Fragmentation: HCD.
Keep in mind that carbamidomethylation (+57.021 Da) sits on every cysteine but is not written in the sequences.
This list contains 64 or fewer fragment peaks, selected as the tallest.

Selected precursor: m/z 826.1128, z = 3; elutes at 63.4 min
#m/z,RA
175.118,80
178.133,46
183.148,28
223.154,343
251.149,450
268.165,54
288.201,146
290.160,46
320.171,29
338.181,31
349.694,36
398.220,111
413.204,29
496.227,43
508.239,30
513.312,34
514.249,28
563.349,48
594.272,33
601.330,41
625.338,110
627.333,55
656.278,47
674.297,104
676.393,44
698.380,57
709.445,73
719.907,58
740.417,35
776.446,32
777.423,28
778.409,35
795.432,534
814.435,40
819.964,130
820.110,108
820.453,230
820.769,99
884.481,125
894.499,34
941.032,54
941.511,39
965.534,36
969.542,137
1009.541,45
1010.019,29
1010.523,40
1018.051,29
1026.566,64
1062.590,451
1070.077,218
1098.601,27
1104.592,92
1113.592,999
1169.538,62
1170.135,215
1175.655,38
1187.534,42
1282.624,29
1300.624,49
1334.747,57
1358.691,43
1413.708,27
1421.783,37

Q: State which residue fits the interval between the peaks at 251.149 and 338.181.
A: The gap equals 87.032 and corresponds to serine (S), which has a residue mass of 87.032.

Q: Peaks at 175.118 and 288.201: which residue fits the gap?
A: Taking the difference yields 113.083, in agreement with leucine or isoleucine (L/I), residue mass 113.084.

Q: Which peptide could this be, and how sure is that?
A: HLSSNGLESLSPEFLRPVPQLR
How sure: 99%

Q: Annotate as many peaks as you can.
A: {"175.118": "y1+ +R", "288.201": "y2+ +L", "513.312": "y4+ +PQ", "563.349": "y9++", "676.393": "y11++ +PE", "719.907": "y12++ +S", "776.446": "y13++ +L", "819.964": "y14++ +S", "884.481": "y15++ +E", "941.032": "y16++ +L", "969.542": "y17++ +G", "1026.566": "y18++ +N", "1070.077": "y19++ +S", "1113.592": "y20++ +S", "1170.135": "y21++ +L", "251.149": "b2+ +HL", "338.181": "b3+ +S", "1334.747": "y11-NH3+", "1421.783": "y12-NH3+", "1018.051": "y18-NH3++", "1104.592": "y20-H2O++", "320.171": "b3-H2O+", "223.154": "a2+", "820.110": "parent-H2O+++"}

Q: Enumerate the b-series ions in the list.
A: b2 and b3.

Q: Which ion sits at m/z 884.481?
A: m/z 884.481: y15++, the last 15 residues (ESLSPEFLRPVPQLR), charge 2+.

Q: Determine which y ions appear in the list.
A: y1, y2, y4, y9, y11, y12, y13, y14, y15, y16, y17, y18, y19, y20 and y21.

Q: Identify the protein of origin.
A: Leucine-rich alpha-2-glycoprotein (LRG1, P02750), residues 98 to 119.